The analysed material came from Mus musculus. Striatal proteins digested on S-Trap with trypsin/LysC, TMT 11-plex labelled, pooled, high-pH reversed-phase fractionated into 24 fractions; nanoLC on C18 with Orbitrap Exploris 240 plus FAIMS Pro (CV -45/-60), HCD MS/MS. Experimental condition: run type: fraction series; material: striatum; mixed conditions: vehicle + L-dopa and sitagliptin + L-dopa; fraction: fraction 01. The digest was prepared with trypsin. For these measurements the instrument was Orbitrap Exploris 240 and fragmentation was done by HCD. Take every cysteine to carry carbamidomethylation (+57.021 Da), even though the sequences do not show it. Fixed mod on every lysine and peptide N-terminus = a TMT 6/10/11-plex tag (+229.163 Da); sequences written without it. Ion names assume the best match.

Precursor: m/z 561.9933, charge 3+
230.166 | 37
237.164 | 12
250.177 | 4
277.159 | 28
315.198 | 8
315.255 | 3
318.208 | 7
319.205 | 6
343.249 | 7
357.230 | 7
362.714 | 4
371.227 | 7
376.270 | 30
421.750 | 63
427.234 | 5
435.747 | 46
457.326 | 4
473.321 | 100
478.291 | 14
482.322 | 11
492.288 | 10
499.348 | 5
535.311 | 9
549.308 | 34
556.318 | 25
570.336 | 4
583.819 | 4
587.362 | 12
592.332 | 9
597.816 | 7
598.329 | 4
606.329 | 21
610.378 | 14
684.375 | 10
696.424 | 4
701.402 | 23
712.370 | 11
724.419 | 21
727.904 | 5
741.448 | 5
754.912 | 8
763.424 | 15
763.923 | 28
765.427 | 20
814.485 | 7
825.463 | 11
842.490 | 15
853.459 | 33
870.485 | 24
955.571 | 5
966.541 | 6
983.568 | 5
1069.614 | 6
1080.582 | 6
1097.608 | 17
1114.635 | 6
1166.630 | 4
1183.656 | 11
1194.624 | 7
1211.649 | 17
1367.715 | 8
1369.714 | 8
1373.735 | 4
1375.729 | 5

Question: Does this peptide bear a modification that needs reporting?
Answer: No modification to report.

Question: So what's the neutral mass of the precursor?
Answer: 1682.958 Da, i.e. (m/z − 1.00728) × 3.

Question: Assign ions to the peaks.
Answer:
376.270 y1
473.321 y2
237.164 y2++
587.362 y3
701.402 y4
814.485 y5
343.249 b1
499.348 b2
250.177 b2++
741.448 b4
371.227 b4++
870.485 b5
435.747 b5++
983.568 b6
492.288 b6++
1097.608 b7
549.308 b7++
1211.649 b8
606.329 b8++
570.336 y3-NH3
684.375 y4-NH3
482.322 b2-NH3
610.378 b3-NH3
724.419 b4-NH3
362.714 b4-NH3++
853.459 b5-NH3
427.234 b5-NH3++
966.541 b6-NH3
1080.582 b7-NH3
1194.624 b8-NH3
597.816 b8-NH3++
315.255 a1
955.571 a6
1069.614 a7
1183.656 a8
556.318 parent-NH3+++
842.490 parent++
230.166 intact tag

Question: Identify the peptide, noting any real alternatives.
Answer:
1) IRQNEINNPK, 0.99

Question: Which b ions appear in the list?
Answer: b1, b2, b4, b5, b6, b7 and b8.

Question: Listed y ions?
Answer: y1, y2, y3, y4 and y5.